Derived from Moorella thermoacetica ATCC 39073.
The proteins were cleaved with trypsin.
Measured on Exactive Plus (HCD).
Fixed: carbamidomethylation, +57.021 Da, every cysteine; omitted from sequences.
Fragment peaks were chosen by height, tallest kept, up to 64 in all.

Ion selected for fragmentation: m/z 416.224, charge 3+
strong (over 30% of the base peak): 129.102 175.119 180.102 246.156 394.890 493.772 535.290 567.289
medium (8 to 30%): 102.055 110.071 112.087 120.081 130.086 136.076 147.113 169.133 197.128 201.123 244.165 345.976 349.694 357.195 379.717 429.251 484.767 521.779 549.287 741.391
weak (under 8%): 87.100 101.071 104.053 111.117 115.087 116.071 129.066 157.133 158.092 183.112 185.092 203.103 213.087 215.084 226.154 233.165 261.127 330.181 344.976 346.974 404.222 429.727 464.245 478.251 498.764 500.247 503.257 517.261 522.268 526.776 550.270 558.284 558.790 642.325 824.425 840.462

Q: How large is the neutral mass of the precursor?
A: Taking the proton mass 1.00728 off the m/z and then multiplying by 3 gives 1245.650 Da.

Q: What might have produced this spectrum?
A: LM[+15.9949]EVVRQEAR
Chance of being right: 99%

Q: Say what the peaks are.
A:
535.290: y9-CH4SO++
493.772: y8++
567.289: y9++
246.156: y2+
175.119: y1+
394.890: precursor-CH4SO+++
429.251: y7++
197.128: b2-CH4SO+
484.767: y8-H2O++
379.717: y6++
102.055: imm E
112.087: imm R-NH3
503.257: y4+
101.071: imm Q
642.325: y5-NH3+
158.092: y1-NH3+
261.127: b2+
330.181: y5++
104.053: imm M
840.462: y7-NH3+
558.790: y9-H2O++ iso1
558.284: y9-H2O++

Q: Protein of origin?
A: 4Fe-4S ferredoxin, iron-sulfur binding protein (Moth_0809, Q2RKB2), residues 94 to 103; the same sequence is also encoded elsewhere (other genes: 2).

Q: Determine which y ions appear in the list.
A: y1, y2, y4, y5, y6, y7, y8 and y9.

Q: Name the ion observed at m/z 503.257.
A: Identity of m/z 503.257: y4+ - the last 4 residues (QEAR), charge 1+.

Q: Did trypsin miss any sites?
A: 1, after R6.